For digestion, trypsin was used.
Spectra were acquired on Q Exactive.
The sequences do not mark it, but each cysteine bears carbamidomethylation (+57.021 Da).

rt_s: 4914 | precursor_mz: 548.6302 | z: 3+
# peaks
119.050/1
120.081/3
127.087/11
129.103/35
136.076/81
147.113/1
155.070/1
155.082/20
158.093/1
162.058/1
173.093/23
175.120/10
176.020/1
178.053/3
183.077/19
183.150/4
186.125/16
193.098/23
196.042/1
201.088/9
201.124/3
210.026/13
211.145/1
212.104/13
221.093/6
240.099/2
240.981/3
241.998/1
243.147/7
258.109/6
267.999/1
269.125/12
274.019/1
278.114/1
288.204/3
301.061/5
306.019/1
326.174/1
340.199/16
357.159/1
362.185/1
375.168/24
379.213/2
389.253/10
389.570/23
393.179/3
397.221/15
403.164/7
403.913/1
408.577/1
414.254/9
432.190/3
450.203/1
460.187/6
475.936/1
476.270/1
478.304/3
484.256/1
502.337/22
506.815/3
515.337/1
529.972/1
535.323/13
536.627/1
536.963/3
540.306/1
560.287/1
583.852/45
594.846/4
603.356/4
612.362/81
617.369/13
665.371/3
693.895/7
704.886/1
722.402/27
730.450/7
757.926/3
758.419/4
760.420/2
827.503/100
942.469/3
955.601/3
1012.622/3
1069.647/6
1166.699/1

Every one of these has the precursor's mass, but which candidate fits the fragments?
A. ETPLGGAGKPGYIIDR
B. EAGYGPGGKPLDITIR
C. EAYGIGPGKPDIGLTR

B
Matched b and y ions: 2 for A, 22 for B and 6 for C.

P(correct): 0.99
Fragment assignments: 175.120 is y1, 288.204 is y2, 389.253 is y3, 502.337 is y4, 617.369 is y5, 730.450 is y6, 827.503 is y7, 414.254 is y7 2+, 955.601 is y8, 478.304 is y8 2+, 1012.622 is y9, 506.815 is y9 2+, 1069.647 is y10, 535.323 is y10 2+, 1166.699 is y11, 583.852 is y11 2+, 612.362 is y12 2+, 693.895 is y13 2+, 722.402 is y14 2+, 757.926 is y15 2+, 201.088 is b2, 258.109 is b3, 158.093 is y1-NH3, 186.125 is y3-H2O 2+, 603.356 is y12-H2O 2+, 183.077 is b2-H2O, 240.099 is b3-H2O, 403.164 is b4-H2O, 460.187 is b5-H2O, 173.093 is a2, 127.087 is internal GP-CO, 155.082 is internal GP, 183.150 is internal PL-CO, 193.098 is internal GY-CO, 211.145 is internal PL, 212.104 is internal GPG, 221.093 is internal GY, 243.147 is internal GGK, 269.125 is internal GPGG, 278.114 is internal GYG, 326.174 is internal PLD, 340.199 is internal PGGK, 375.168 is internal GYGP, 540.306 is internal PLDIT, 136.076 is immonium Y